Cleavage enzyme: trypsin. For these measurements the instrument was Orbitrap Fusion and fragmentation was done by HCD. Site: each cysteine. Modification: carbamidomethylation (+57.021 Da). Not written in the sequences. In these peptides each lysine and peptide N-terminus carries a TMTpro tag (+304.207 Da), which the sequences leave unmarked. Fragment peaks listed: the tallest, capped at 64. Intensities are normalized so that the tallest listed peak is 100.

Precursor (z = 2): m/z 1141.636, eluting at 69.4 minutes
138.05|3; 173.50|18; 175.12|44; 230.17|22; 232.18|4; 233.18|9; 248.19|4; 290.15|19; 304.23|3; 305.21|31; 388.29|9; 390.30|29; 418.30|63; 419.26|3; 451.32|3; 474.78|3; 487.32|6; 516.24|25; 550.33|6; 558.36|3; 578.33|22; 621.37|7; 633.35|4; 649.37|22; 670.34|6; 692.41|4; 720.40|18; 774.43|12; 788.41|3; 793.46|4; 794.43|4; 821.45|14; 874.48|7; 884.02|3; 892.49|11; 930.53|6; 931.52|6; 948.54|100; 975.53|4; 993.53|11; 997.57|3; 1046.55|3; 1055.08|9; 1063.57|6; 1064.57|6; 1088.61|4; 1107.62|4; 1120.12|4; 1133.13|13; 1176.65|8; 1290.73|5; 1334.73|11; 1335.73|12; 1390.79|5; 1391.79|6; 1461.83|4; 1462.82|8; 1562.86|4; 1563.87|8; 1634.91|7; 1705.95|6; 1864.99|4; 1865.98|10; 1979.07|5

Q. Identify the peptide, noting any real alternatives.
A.
* LCAATATILDKPEDR (confidence 0.99)

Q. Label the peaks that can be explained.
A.
  175.12 y1
  290.15 y2
  305.21 whole tag
  390.30 a1
  418.30 b1
  516.24 y4
  550.33 a2
  578.33 b2
  621.37 a3
  649.37 b3
  692.41 a4
  720.40 b4
  774.43 DKPE internal
  793.46 a5
  821.45 b5
  874.48 b6-H2O
  884.02 b11(2+)
  892.49 b6
  930.53 y5-H2O
  931.52 y5-NH3
  948.54 y5
  975.53 b7-H2O
  993.53 b7
  1046.55 y6-NH3
  1063.57 y6
  1064.57 y6 13C
  1088.61 b8-H2O
  1133.13 prec-NH3(2+)
  1176.65 y7
  1334.73 b10
  1335.73 b10 13C
  1390.79 y9
  1391.79 y9 13C
  1461.83 y10
  1562.86 y11
  1864.99 y14
  1865.98 y14 13C

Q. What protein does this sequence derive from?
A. D-dopachrome decarboxylase (Ddt, P80254), residues 23 to 37.